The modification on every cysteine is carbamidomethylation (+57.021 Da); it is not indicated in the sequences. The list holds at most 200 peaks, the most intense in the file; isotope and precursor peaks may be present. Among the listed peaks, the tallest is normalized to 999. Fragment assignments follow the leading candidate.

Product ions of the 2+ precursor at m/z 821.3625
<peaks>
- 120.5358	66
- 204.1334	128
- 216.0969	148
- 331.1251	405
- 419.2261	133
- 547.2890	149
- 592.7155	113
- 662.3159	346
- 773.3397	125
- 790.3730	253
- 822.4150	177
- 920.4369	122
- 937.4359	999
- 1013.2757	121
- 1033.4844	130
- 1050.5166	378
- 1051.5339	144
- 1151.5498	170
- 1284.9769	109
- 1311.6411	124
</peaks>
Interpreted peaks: y2 (204.1334), b2 (216.0969), b3 (331.1251), y4 (419.2261), y5 (547.2890), y6 (662.3159), y7-NH3 (773.3397), y7 (790.3730), y8 (937.4359), y9-NH3 (1033.4844), y9 (1050.5166), y10 (1151.5498)
Candidate: TNDCTLFQDQNTGK
Probability: 0.99
Modified residues: only the fixed ones | Formula: C66H104N20O27S | Calculated monoisotopic mass: 1640.7100 Da | Mass error: +0.2 ppm | Intensity explained: 78% | Bond coverage: 10 of 13 | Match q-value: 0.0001 | Taxon: Trichoplusia ni | Residues the ladder does not order: T1-N2, N11-T12, G13-K14

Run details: Species listed for the study: Spodoptera frugiperda and Trichoplusia ni. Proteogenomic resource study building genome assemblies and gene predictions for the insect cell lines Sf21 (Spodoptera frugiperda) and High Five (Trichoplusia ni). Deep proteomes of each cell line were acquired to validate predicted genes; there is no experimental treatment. Sample conditions: strain: High Five; material: cells; extract: tryptic peptides, high pH reversed-phase prefractionated; method: MaxQuant Andromeda peak list, HCD FTMS. The digest was prepared with trypsin. Charge deconvolution was applied to those fragments whose charge was readable.